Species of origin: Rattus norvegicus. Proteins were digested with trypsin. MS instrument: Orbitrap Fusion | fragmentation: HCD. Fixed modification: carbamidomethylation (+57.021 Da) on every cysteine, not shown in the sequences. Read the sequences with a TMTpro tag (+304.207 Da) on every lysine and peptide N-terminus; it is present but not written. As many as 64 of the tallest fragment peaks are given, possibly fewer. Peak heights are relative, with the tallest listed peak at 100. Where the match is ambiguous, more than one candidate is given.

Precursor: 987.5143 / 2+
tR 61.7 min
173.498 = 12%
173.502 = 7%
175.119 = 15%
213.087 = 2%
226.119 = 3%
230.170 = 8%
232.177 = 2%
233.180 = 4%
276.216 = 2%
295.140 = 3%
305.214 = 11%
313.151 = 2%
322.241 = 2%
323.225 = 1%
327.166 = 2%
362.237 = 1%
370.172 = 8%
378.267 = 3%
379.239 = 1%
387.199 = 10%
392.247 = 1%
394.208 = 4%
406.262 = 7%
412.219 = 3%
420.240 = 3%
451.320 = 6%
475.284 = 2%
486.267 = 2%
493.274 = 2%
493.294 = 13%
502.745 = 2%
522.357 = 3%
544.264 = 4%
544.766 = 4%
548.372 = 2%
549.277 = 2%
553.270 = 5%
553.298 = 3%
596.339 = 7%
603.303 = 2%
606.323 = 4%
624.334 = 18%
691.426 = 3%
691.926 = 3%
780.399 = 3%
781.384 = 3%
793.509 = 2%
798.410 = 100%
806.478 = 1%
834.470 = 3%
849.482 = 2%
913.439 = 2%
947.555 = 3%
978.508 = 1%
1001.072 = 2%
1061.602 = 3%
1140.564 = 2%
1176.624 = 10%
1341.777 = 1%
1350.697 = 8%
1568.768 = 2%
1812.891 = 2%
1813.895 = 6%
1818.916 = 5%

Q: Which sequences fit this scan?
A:
  TSMPLLNDPQSVPDR - very strong, 99%

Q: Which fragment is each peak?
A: 175.119 -> y1 | 213.087 -> DP internal | 226.119 -> PQ internal | 295.140 -> PQS-H2O internal | 305.214 -> whole tag | 313.151 -> PQS internal | 370.172 -> y3-NH3 | 378.267 -> a1 | 387.199 -> y3 | 406.262 -> b1 | 412.219 -> PQSV internal | 475.284 -> b2-H2O | 486.267 -> y4 | 493.294 -> b2 | 553.298 -> PLLND internal | 596.339 -> a3 | 606.323 -> b3-H2O | 624.334 -> b3 | 780.399 -> y7-H2O | 781.384 -> y7-NH3 | 798.410 -> y7 | 806.478 -> a5 | 834.470 -> b5 | 913.439 -> y8 | 947.555 -> b6 | 978.508 -> p-H2O++ | 1061.602 -> b7 | 1140.564 -> y10 | 1176.624 -> b8 | 1350.697 -> y12 | 1568.768 -> y14

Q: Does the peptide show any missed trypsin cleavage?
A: None.